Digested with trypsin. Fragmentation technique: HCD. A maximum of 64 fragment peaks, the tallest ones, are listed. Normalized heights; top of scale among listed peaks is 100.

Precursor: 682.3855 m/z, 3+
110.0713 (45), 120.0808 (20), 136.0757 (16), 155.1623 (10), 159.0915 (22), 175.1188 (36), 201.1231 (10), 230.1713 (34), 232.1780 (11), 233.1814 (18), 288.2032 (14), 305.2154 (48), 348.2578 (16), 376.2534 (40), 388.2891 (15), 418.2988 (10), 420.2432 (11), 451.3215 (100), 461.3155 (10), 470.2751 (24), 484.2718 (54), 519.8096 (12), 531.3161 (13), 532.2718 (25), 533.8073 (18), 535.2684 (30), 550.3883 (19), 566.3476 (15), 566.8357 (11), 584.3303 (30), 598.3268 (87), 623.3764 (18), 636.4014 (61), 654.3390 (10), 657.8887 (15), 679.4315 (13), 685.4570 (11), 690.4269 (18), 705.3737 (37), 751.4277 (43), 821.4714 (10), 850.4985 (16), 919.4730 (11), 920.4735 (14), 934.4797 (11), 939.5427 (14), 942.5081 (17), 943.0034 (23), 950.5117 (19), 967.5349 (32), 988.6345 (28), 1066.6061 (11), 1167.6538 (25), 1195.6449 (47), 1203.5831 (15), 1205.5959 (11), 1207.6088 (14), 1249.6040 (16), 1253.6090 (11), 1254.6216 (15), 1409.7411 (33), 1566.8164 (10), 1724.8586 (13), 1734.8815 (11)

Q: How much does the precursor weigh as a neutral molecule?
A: Applying (m/z − 1.00728) × 3 yields 2044.135 Da.

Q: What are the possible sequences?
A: (+304.21)-RFVMEVEVDGQK(+304.21), near certain

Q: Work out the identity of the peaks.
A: Imm-F = 120.08, intact tag = 305.22, y1 = 451.32, b1 = 461.32, b5(2+) = 484.27, b6(2+) = 533.81, b7(2+) = 598.33, y3 = 636.40, b3-17 = 690.43, b9(2+) = 705.37, y4 = 751.43, b4-17 = 821.47, y5 = 850.50, a5 = 939.54, b5-17 = 950.51, b5 = 967.53, b6 = 1066.61, a7 = 1167.65, b7 = 1195.64, b9 = 1409.74, y11-18 = 1566.82